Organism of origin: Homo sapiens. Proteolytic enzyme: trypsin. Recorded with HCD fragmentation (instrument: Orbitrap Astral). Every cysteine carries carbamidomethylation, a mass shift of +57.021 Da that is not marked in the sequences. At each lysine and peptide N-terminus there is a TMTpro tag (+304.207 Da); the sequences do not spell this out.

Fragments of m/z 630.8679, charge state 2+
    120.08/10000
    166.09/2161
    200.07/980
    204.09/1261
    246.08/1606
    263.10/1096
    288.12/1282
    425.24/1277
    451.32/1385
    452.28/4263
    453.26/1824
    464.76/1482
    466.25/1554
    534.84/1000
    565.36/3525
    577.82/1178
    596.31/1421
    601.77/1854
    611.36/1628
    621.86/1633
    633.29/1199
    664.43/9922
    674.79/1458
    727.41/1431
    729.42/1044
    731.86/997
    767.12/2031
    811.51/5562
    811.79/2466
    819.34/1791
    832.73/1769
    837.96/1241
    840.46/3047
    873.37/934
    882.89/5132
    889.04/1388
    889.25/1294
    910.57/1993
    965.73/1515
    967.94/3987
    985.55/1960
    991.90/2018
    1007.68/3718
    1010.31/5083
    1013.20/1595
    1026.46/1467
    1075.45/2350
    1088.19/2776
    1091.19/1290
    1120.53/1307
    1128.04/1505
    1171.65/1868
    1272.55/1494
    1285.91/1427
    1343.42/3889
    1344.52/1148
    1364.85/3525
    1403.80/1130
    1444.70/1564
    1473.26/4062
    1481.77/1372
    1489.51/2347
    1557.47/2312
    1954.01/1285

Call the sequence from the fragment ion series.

Given a precursor m/z of 630.8679 and a charge of 2+, the neutral mass equals 1259.721 Da.

b series, read from the N-terminus, beginning at a proton (1.007):
b1 452.28: +451.27 = F with the terminal +304.21
b2 565.36: +113.08 = L/I
b3 664.43: +99.07 = V
b4 811.51: +147.08 = F
b5 910.57: +99.06 = V
What remains between the final b ion and the whole peptide (MH+, less water)? 332.15 = a gap, left open

What the steps support is FLVFV[332.15 Da]; they leave the rest open. Any L could be I.

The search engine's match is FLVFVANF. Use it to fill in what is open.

The gap of 332.15 is ANF, calculated 332.148.
Calculated mass 1259.724 Da; observed 1259.721 Da.

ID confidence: very strong, 98%
Fragment ions:
immonium F 120.08
y1 166.09
y2-NH3 263.10
b1 452.28
b2 565.36
prec-H2O++ 621.86
b3 664.43
b4 811.51
b5 910.57